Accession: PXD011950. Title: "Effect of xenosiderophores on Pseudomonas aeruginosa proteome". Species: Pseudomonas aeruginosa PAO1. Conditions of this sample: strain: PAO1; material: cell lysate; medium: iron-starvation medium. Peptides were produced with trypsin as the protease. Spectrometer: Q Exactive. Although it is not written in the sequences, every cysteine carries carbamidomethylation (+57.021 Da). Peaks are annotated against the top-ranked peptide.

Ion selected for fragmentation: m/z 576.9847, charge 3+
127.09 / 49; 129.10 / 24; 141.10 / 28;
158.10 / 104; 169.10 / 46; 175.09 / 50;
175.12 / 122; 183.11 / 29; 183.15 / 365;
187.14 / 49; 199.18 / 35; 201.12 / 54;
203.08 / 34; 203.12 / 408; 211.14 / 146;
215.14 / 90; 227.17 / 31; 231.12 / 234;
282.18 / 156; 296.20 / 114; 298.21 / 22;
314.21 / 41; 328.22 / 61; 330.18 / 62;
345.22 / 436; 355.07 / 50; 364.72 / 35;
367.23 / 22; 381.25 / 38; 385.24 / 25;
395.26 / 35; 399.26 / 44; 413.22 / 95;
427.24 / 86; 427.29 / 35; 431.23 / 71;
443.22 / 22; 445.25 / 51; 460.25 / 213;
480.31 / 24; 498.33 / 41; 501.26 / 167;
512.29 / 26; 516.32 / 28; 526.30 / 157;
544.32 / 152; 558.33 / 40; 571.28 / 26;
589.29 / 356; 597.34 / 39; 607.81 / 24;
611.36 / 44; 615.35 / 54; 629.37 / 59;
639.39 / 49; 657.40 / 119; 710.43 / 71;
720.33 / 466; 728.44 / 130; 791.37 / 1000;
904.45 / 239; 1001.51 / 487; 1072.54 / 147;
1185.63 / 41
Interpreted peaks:
- int. AP-28, 141.10
- int. AP, 169.10
- int. AM-28, 175.09
- y1, 175.12
- int. VT-18, 183.11
- int. PI-28, 183.15
- int. TL-28, 187.14
- int. LI-28, 199.18
- int. VT, 201.12
- int. AM, 203.08
- a2, 203.12
- int. PI, 211.14
- int. TL, 215.14
- int. LI, 227.17
- b2, 231.12
- int. IAP, 282.18
- int. VTL-18, 296.20
- int. LIA, 298.21
- int. VTL, 314.21
- int. TLI, 328.22
- b3, 330.18
- y3, 345.22
- int. LIAP, 395.26
- int. TLIA, 399.26
- b4-18, 413.22
- int. VTLI, 427.29
- b4, 431.23
- y4-17, 443.22
- y4, 460.25
- y9^2, 501.26
- a5, 516.32
- b5-18, 526.30
- b5, 544.32
- y5-18, 571.28
- y5, 589.29
- b6-18, 639.39
- b6, 657.40
- b7-18, 710.43
- y6, 720.33
- b7, 728.44
- y7, 791.37
- y8, 904.45
- y9, 1001.51
- y10, 1072.54
- y11, 1185.63
Top hit: MVVTLIAPIAMEDGLR - 99%
Mass error: +0.5 ppm; Intensity explained: 89%; Bonds covered: 13 of 15; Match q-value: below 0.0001; Protein: Elongation factor Tu (tufA, P09591); Species: Pseudomonas aeruginosa; Stretches of unproven order: M1-V2, G14-L15